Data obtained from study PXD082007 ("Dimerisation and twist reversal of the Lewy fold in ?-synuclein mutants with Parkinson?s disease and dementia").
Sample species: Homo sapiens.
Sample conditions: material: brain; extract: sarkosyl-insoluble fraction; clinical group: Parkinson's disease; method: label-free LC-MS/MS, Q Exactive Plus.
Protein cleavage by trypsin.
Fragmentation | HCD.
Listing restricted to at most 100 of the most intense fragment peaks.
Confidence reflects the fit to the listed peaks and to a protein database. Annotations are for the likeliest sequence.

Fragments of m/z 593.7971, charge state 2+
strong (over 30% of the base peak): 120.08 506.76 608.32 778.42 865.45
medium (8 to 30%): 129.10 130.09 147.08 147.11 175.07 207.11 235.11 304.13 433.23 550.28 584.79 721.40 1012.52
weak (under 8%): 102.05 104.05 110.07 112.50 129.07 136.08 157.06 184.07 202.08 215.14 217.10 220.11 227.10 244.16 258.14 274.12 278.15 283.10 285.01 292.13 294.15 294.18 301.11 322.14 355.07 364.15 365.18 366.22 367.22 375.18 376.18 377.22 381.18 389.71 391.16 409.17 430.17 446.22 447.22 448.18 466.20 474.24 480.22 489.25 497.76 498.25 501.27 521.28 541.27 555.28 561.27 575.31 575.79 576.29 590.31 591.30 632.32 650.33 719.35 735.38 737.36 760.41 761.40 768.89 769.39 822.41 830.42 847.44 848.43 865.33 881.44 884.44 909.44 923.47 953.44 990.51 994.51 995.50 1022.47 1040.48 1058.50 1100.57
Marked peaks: 104.05 = imm(M); 120.08 = imm(F); 129.10 = y1-H2O+; 130.09 = y1-NH3+; 147.08 = a2+; 147.11 = y1+; 157.06 = b2-H2O+; 175.07 = b2+; 207.11 = int. SF-CO; 217.10 = int. SF-H2O; 235.11 = int. SF; 258.14 = int. SGI; 274.12 = int. FSG-H2O; 278.15 = y2+; 292.13 = int. FSG; 294.15 = a3+; 304.13 = b3-H2O+; 322.14 = b3+; 365.18 = y3+; 381.18 = a4+; 389.71 = y7++; 391.16 = b4-H2O+; 409.17 = b4+; 433.23 = y8++; 446.22 = b9-H2O++; 448.18 = b5-H2O+; 466.20 = b5+; 497.76 = y9-H2O++; 498.25 = y9-NH3++; 506.76 = y9++; 521.28 = y4+; 541.27 = y10-H2O++; 550.28 = y10++; 584.79 = precursor-H2O++; 590.31 = y5-H2O+; 608.32 = y5+; 721.40 = y6+; 760.41 = y7-H2O+; 761.40 = y7-NH3+; 778.42 = y7+; 822.41 = b8+; 847.44 = y8-H2O+; 848.43 = y8-NH3+; 865.45 = y8+; 881.44 = a9+; 909.44 = b9+; 994.51 = y9-H2O+; 995.50 = y9-NH3+; 1012.52 = y9+; 1022.47 = b10-H2O+; 1040.48 = b10+
Suggested sequence: SSFSGISRSMK - very strong, 99%
Modified residues: none
Share of listed intensity explained: 85%
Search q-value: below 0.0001
Source protein: Protein FAM131B (FAM131B, Q86XD5)
Position in protein: 58-68
Species: Homo sapiens
Stretches of unproven order: none